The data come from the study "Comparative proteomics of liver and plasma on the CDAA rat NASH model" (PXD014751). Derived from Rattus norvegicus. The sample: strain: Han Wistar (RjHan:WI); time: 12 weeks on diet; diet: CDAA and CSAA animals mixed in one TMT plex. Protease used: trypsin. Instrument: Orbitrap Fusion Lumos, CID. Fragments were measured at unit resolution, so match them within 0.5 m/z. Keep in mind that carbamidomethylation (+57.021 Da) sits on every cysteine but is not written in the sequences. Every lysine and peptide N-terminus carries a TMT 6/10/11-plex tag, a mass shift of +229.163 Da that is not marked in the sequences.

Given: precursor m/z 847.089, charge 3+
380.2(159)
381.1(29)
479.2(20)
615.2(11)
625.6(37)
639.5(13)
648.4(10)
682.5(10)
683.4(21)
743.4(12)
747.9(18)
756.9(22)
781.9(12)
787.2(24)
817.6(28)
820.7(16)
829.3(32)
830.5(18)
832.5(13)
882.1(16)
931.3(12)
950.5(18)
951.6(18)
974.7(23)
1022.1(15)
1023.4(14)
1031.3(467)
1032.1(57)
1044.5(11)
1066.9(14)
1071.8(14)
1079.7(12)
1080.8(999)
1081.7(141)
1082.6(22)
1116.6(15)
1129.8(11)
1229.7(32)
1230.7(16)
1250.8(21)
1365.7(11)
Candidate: LLGQCDAEIFQEEGQIVPTY
Certainty: 0.60
Measured neutral mass: 2538.245 Da
Labelled peaks: b17++ = 1080.8, b16++ = 1031.3, y3 = 380.2, b9 = 1229.7, y3 isotope = 381.1, b12++ = 817.6, b15++ = 974.7, y4 = 479.2, b9 isotope = 1230.7